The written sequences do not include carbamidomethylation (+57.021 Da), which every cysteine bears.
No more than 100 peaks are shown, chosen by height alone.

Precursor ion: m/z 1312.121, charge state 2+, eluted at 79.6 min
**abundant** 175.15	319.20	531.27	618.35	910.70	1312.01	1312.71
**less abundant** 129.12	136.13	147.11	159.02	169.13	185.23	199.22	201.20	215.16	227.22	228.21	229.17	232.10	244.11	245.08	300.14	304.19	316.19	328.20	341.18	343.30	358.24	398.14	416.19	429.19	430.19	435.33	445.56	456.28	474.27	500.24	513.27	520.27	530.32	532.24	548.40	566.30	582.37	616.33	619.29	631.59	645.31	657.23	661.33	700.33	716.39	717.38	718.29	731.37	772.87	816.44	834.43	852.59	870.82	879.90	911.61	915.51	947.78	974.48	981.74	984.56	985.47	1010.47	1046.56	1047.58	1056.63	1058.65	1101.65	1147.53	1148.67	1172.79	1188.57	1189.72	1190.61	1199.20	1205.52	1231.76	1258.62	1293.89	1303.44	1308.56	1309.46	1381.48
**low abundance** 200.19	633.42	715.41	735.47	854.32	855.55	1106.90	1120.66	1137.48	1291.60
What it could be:
* LLTGYIGEHYADEDMVVVSPDSGR (high)
Mods: none | Molecular formula: C114H175N29O40S | Calculated monoisotopic mass: 2622.2272 Da | Intensity explained: 37% | Backbone bonds with an ion: 15 of 23 | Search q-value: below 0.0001 | Organism: Mycolicibacterium smegmatis | Precursor neutral mass: 2622.227 Da | Order not shown by the fragments: G4-Y5, G7-H9, A11-D14, P20-D21
Interpreted peaks: y1 = 175.15, y2 = 232.10, y3 = 319.20, y5 = 531.27, y6 = 618.35, y7 = 717.38, y8 = 816.44, y9 = 915.51, y10 = 1046.56, y22²⁺ = 1199.20, b2 = 227.22, b3 = 328.20, b5 = 548.40, b6 = 661.33, b9 = 984.56, b10 = 1147.53, y2-NH3 = 215.16, y4-H2O = 416.19, y5-H2O = 513.27, b5-H2O = 530.32, a2 = 199.22, a5 = 520.27, a6 = 633.42, y7-NH3 or b7-H2O = 700.33, imm Y = 136.13, y5 M+1 = 532.24, y6 M+1 = 619.29, y7 M+1 = 718.29, b9 M+1 = 985.47, y10 M+1 = 1047.58

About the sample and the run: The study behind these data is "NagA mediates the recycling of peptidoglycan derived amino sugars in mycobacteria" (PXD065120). Sample from Mycolicibacterium smegmatis. Conditions of this sample: material: whole cells; medium: Middlebrook 7H9; time: mid-exponential phase (OD600 0.8); genotype: wild type. Digestion enzyme: trypsin. Tandem mass spectra were obtained on Orbitrap Fusion. The fragment scans are low resolution (about ±0.5 m/z).